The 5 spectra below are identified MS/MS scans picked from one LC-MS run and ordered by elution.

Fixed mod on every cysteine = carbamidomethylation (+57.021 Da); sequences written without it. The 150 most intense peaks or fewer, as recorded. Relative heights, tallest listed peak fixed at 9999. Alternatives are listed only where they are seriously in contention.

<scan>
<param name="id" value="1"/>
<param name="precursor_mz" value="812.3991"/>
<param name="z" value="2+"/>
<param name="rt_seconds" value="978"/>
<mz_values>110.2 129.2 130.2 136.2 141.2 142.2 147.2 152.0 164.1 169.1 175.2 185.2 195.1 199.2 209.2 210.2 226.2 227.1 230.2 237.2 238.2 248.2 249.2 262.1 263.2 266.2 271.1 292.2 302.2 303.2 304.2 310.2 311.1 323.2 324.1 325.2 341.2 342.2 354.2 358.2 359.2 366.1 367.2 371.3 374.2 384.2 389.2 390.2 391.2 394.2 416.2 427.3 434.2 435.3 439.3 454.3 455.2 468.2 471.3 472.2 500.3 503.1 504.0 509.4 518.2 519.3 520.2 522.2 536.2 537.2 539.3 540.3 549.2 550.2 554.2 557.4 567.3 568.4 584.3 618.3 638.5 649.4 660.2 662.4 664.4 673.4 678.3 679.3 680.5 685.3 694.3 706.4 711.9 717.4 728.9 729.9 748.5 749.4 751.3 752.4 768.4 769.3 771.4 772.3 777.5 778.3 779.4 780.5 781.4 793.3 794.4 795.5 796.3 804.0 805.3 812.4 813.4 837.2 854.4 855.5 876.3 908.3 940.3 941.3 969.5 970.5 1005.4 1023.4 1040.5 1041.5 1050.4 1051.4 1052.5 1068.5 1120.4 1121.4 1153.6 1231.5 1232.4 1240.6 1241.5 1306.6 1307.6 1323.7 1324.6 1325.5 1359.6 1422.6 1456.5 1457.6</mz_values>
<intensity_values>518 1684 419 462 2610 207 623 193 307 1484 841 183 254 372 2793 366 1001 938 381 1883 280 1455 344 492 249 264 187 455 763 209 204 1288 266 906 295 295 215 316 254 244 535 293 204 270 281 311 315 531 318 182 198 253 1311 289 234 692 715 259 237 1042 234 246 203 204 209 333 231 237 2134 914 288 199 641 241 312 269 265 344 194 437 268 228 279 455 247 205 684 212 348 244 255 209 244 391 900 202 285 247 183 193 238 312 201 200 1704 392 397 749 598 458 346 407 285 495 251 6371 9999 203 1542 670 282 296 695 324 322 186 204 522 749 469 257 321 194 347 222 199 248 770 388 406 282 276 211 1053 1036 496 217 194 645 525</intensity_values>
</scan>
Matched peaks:
y1 175.2
a2 209.2
b2 237.2
y2 262.1
b3-H2O 366.1
y3-NH3 374.2
b3 384.2
b4 471.3
y4 519.3
b5 584.3
y5 618.3
y6 717.4
b7-H2O 752.4
y7 854.4
y7+i 855.5
y8 969.5
y8+i 970.5
y9 1040.5
y9+i 1041.5
y10 1153.6
y11 1240.6
y11+i 1241.5
Best match: HVM[Oxidation]SIADHVVQESR (confidence 99%)
PTMs: oxidation on M3
From protein: Ribosomal silencing factor RsfS (rsfS, P0AAT6)
Position in protein: 47-60

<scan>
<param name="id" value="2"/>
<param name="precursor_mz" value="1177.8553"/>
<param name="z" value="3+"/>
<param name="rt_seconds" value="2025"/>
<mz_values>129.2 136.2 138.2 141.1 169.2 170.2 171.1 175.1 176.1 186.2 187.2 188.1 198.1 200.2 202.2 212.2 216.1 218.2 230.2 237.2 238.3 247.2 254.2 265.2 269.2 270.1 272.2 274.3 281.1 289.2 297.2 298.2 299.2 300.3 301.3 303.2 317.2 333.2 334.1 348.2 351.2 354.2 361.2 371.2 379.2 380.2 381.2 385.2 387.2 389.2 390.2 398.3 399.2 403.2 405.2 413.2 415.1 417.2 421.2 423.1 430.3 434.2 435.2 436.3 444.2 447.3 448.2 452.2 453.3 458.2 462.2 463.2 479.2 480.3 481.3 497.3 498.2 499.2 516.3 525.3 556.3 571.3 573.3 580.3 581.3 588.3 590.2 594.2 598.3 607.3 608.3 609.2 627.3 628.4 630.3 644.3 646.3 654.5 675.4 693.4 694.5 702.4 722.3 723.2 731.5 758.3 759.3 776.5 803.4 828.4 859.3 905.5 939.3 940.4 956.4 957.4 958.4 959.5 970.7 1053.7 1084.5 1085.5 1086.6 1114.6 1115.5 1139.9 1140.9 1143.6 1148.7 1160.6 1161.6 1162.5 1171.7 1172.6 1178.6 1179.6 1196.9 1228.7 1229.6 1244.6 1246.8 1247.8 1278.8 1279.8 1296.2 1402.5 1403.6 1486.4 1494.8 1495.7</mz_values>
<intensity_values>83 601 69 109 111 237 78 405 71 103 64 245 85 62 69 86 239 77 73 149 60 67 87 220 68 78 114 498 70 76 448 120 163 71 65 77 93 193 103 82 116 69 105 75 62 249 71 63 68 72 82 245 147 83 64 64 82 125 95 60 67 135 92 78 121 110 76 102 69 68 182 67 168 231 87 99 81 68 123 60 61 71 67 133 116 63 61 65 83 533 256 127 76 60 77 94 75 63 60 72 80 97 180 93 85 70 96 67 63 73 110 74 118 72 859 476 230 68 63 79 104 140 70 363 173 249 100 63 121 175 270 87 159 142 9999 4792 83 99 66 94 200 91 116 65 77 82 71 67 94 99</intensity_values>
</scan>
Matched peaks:
immonium Y 136.2
y1 175.1
a3 188.1
b3-H2O 198.1
b3 216.1
y2 303.2
a4 351.2
b4-H2O 361.2
b4 379.2
y3 390.2
y4 447.3
a5 452.2
b5-H2O 462.2
b5-H2O+i 463.2
b5 480.3
b5+i 481.3
y5-NH3 590.2
y5 607.3
y5+i 608.3
b7-H2O 630.3
y6 722.3
y6+i 723.2
b8-H2O 758.3
b8-NH3 759.3
b8 776.5
y7 859.3
y8 956.4
y8+i 957.4
y9 1084.5
y18^2 1085.5
y10 1244.6
y22^2 1278.8
y12 1402.5
y12+i 1403.6
Best match: GGTYTPAQTVTLGDETYQVM[Oxidation]SACKPHDCGSQR (confidence 98%)
PTMs: oxidation on M20

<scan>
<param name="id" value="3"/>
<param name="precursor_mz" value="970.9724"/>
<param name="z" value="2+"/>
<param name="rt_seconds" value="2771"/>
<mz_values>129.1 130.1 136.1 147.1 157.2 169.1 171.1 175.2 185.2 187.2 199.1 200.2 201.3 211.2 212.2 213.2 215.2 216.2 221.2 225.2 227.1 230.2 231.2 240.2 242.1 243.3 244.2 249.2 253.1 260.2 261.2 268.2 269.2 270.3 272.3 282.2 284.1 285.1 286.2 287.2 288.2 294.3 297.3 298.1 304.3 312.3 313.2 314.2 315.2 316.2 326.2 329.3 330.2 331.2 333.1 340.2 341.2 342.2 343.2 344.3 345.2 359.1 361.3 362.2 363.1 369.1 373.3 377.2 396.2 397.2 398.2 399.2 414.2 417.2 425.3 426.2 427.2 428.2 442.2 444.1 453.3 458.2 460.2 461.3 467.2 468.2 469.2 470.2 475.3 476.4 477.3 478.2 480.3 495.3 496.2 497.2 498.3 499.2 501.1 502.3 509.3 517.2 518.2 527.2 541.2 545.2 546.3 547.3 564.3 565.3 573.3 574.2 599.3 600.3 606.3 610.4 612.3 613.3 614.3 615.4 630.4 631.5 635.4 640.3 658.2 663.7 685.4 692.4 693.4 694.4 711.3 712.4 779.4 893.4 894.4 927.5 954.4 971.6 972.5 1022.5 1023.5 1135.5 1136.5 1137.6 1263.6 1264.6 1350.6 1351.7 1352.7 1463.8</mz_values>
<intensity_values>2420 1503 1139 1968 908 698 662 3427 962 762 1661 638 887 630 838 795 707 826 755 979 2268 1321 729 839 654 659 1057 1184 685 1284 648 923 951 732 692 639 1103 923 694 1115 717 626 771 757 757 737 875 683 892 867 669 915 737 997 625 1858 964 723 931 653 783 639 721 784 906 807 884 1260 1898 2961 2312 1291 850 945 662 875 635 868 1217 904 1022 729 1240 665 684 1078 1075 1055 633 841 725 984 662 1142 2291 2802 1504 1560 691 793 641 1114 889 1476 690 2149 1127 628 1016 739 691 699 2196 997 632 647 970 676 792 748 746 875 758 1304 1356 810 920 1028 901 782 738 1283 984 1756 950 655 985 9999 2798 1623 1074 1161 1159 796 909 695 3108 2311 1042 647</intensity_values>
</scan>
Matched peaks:
y1-H2O 157.2
y1 175.2
a2 221.2
b2 249.2
y2 304.3
b3-H2O 359.1
b3 377.2
y3 417.2
b4-H2O 460.2
b4 478.2
y4 564.3
b5-H2O 573.3
b5-NH3 574.2
y5 635.4
y6 692.4
y7 779.4
y8 893.4
y8+i 894.4
y9 1022.5
y9+i 1023.5
y10 1135.5
y11 1263.6
y11+i 1264.6
y12 1350.6
y12+i 1351.7
y13 1463.8
Best match: M[Oxidation]TQTLSQLENSGAFIER (confidence 99%)
PTMs: oxidation on M1
From protein: Glycine dehydrogenase (decarboxylating) (gcvP, Q8XD33)
Position in protein: 1-17

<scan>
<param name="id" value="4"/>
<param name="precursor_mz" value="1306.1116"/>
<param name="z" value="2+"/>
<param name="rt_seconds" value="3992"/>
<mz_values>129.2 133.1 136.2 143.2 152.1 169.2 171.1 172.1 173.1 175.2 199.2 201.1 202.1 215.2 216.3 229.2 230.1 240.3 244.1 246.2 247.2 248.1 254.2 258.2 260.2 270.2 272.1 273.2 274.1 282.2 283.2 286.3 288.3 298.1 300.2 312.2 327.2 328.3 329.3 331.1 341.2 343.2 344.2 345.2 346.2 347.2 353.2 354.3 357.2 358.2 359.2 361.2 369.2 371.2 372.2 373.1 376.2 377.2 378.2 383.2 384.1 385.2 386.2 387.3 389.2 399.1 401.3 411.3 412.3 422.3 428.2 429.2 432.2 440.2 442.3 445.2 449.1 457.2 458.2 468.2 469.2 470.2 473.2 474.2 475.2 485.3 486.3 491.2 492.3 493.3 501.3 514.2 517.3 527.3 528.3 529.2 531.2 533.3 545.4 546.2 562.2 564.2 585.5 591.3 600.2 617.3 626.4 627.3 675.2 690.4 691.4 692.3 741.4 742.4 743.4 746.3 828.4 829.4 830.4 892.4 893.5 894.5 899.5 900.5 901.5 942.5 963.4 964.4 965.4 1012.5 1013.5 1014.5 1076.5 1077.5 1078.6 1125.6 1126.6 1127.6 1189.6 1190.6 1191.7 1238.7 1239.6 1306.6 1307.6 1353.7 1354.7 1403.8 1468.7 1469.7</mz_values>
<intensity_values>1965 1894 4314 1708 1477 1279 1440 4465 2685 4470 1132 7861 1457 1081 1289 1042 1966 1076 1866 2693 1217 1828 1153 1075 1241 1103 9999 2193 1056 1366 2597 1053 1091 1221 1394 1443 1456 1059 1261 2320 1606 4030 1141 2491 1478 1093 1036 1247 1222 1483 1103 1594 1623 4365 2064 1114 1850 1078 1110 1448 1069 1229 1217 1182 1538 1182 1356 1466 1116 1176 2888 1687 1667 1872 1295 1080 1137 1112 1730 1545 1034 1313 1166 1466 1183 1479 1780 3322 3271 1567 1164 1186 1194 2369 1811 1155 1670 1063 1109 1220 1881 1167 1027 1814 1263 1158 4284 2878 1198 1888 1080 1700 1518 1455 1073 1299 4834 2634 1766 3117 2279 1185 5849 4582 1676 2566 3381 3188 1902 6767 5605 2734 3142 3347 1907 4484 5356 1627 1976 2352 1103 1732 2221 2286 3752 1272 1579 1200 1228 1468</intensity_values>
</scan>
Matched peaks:
y1 175.2
b2 201.1
a3 244.1
y2 246.2
b3-H2O 254.2
b3 272.1
y3-H2O 327.2
a4 343.2
y3 345.2
b4-H2O 353.2
b4 371.2
b5 531.2
y5 591.3
b6-H2O 600.2
y6 690.4
y6+i 691.4
b7 746.3
y8 892.4
y8+i 893.5
y9 963.4
y10 1076.5
y11 1189.6
Best match: AEAVCSQDAM[Oxidation]DDIILASDVVM[Oxidation]VAR (confidence 99%)
PTMs: oxidation on M10 and oxidation on M21
From protein: Pyruvate kinase II (pykA, P21599)
Position in protein: 227-250

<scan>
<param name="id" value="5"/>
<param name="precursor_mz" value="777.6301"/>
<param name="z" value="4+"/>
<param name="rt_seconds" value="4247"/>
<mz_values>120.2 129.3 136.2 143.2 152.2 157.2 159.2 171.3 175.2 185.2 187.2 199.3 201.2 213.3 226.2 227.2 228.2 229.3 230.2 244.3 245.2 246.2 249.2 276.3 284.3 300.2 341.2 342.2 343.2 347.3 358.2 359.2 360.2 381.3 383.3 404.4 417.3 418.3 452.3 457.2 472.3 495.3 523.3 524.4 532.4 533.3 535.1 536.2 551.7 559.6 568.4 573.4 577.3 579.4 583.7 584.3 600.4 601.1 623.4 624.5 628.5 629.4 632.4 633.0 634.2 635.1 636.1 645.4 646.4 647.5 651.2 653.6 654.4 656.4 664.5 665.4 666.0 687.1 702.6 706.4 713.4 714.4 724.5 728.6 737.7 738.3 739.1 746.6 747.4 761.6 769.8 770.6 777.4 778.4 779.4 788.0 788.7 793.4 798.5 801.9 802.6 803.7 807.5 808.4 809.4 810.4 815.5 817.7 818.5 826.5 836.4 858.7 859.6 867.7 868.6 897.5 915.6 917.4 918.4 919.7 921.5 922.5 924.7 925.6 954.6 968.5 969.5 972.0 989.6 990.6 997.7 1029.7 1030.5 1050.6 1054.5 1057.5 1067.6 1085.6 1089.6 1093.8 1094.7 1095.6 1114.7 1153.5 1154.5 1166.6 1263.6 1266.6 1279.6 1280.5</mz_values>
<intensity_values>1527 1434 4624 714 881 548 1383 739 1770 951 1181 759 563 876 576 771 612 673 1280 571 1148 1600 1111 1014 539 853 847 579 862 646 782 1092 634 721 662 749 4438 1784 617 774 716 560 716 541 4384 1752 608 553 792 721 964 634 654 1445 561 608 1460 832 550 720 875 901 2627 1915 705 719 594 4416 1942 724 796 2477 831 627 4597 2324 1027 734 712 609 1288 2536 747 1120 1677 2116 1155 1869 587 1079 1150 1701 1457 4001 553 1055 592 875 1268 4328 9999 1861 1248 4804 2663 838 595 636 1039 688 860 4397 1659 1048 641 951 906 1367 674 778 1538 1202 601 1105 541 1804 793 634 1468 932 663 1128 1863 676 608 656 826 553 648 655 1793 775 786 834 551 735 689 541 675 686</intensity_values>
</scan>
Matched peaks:
immonium Y 136.2
y1-H2O 157.2
y1 175.2
b2-H2O 227.2
b2 245.2
y2 246.2
y3-NH3 343.2
b3 358.2
y4 417.3
b4 495.3
y5 532.4
y5+i 533.3
b9^2 579.4
b5 624.5
y6 645.4
y6+i 646.4
b11^2 664.5
b13^2 801.9
y7 808.4
y7+i 809.4
b14^2 858.7
y8 921.5
b17^2 1029.7
y9 1050.6
y11 1279.6
Best match: FPLHEM[Oxidation]RDDVAFQIINDELYLDGNAR (confidence 99%)
PTMs: oxidation on M6

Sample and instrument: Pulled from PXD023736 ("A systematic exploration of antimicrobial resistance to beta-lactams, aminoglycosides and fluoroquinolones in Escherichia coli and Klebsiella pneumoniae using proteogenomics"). Organism: Escherichia coli. Clinical Escherichia coli and Klebsiella pneumoniae isolates were profiled by whole genome sequencing, broth microdilution susceptibility testing and shotgun proteomics to see which antimicrobial resistance proteins can be detected by LC-MS/MS and explain resistance to beta-lactams, aminoglycosides and fluoroquinolones. Protein abundances, including porins, were compared between resistant and susceptible isolates. Sample details: material: cell pellet; medium: Mueller-Hinton II broth; time: overnight culture. enzyme=trypsin. Tandem mass spectra were obtained on Orbitrap Fusion Lumos by means of HCD fragmentation. Fragments were measured at unit resolution, so match them within 0.5 m/z.